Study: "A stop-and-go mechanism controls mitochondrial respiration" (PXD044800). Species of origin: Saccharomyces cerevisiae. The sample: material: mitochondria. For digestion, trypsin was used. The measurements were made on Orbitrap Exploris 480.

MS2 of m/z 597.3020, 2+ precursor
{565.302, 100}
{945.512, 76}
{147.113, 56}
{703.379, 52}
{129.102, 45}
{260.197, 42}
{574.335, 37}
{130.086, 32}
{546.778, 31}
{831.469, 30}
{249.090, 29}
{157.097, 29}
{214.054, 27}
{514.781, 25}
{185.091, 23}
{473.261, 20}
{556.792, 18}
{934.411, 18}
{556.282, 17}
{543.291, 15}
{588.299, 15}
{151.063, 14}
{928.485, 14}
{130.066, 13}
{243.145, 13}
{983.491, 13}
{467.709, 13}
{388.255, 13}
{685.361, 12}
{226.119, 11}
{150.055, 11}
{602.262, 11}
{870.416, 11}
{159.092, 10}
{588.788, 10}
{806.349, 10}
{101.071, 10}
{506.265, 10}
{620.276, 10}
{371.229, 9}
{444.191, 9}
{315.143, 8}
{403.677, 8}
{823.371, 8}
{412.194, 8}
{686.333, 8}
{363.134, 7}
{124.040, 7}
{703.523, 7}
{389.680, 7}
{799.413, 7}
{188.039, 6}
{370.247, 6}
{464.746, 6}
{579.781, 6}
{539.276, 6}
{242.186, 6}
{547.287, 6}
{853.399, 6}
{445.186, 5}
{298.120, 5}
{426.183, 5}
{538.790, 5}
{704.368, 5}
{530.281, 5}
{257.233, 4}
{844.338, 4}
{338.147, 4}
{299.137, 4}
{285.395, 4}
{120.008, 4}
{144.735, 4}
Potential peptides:
* TM(ox)NKEWQLK (0.99)
Mods: oxidation on M2
Calculated monoisotopic mass: 1192.5910 Da
Mass error: -1.3 ppm
Bond coverage: 8 of 8
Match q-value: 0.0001
Interpreted peaks: 101.07 = imm. Q | 129.10 = y1-H2O | 130.09 = y1-NH3 | 147.11 = y1 | 159.09 = imm. W | 185.09 = b2-CH4SO | 242.19 = y2-H2O | 243.15 = internal NK | 249.09 = b2 | 260.20 = y2 | 299.14 = b3-CH4SO | 315.14 = internal WQ | 363.13 = b3 | 370.25 = y3-H2O | 371.23 = y3-NH3 | 388.26 = y3 | 403.68 = b6²⁺ | 444.19 = internal EWQ | 464.75 = y7-NH3²⁺ | 467.71 = b7²⁺ | 473.26 = y7²⁺ | 514.78 = y8-CH4SO²⁺ | 546.78 = y8²⁺ | 565.30 = parent-CH4SO²⁺ | 574.34 = y4 | 588.30 = parent-H2O²⁺ | 588.79 = parent-NH3²⁺ | 602.26 = b5-H2O | 620.28 = b5 | 685.36 = y5-H2O | 703.38 = y5 | 806.35 = b6 | 831.47 = y6 | 870.42 = b7-CH4SO | 928.49 = y7-NH3 | 934.41 = b7 | 945.51 = y7 | 983.49 = b8-CH4SO